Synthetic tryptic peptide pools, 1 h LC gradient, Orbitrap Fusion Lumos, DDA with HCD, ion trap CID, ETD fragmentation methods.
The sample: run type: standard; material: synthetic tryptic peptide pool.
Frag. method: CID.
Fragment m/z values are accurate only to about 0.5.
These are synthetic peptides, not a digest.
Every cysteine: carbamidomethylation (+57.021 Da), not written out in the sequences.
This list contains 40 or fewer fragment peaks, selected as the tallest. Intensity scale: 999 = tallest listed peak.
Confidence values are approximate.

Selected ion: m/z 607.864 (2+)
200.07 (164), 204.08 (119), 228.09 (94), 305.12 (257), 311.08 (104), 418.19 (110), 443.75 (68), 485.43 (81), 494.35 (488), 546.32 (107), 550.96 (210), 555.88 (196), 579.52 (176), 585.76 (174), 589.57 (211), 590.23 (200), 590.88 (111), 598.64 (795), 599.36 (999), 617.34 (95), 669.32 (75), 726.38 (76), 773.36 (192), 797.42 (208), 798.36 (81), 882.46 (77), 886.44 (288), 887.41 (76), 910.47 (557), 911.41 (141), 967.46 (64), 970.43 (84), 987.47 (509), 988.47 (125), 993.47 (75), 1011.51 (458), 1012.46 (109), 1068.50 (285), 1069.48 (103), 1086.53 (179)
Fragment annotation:
200.07 a2
204.08 y2
228.09 b2
305.12 y3
311.08 b3-H2O
418.19 y4
443.75 y9^2+
494.35 y10^2+
546.32 y6
550.96 y11^2+
598.64 precursor-H2O^2+
617.34 y7
669.32 b6
726.38 b7
773.36 y8
797.42 b8
798.36 b8 M+1
882.46 a9
886.44 y9
887.41 y9 M+1
910.47 b9
911.41 b9 M+1
970.43 y10-NH3
987.47 y10
988.47 y10 M+1
993.47 b10-H2O
1011.51 b10
1012.46 b10 M+1
1068.50 b11
1069.48 b11 M+1
Call: NLTIRAGALTGK [99%]
PTMs: none
Formula: C52H95N17O16
Calculated mass: 1213.7143 Da
Cleavages seen: 11 of 11